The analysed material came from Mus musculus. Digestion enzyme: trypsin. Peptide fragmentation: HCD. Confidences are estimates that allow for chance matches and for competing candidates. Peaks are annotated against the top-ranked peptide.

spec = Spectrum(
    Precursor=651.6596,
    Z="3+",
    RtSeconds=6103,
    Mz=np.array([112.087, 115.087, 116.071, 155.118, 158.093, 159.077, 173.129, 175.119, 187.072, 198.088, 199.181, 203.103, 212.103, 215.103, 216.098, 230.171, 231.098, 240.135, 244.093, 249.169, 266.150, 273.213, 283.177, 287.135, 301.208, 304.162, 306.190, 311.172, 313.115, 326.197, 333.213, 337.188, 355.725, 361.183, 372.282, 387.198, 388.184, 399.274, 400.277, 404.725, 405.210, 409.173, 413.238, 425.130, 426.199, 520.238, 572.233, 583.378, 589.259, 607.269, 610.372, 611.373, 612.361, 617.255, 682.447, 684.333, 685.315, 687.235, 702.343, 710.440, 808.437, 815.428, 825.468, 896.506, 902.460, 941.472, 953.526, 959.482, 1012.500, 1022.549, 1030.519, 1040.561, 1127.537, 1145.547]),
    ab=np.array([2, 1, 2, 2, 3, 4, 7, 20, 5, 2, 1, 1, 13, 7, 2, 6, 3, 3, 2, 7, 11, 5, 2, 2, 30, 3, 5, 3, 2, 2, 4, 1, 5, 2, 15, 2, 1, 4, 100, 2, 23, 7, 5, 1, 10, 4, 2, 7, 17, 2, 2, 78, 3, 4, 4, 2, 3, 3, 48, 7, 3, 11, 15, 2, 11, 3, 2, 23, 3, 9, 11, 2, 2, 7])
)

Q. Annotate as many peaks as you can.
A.
400.277 b2
611.373 b4
702.343 y6-H3PO4
301.208 b1
405.210 y3
959.482 y9-H3PO4
175.119 y1
589.259 y5-H3PO4
372.282 a2
825.468 b6
212.103 internal PN
815.428 y7-H3PO4
902.460 y8-H3PO4
1030.519 y10-H3PO4
426.199 internal PNVD
1022.549 b9-H2O
1145.547 y11-H3PO4
583.378 a4
215.103 internal VD
710.440 b5
230.171 intact tag
187.072 internal DA
273.213 a1
682.447 a5
159.077 internal DA-CO
520.238 y4
687.235 y5
311.172 internal VPN
158.093 y1-NH3
304.162 y2
231.098 internal TE
808.437 b6-NH3
112.087 imm(R-NH3)
1040.561 b9
198.088 internal AGS-H2O
244.093 internal DAG
287.135 y2-NH3
896.506 b7
953.526 b8
387.198 y3-H2O
216.098 internal AGS
388.184 y3-NH3
203.103 internal TE-CO

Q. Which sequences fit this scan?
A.
1) [TMT6plex]-AVPNVDAGSIIS[Phospho]DTER (99%)

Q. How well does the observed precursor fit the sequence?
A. Calculation gives m/z 651.6558, hence an error of +5.9 ppm.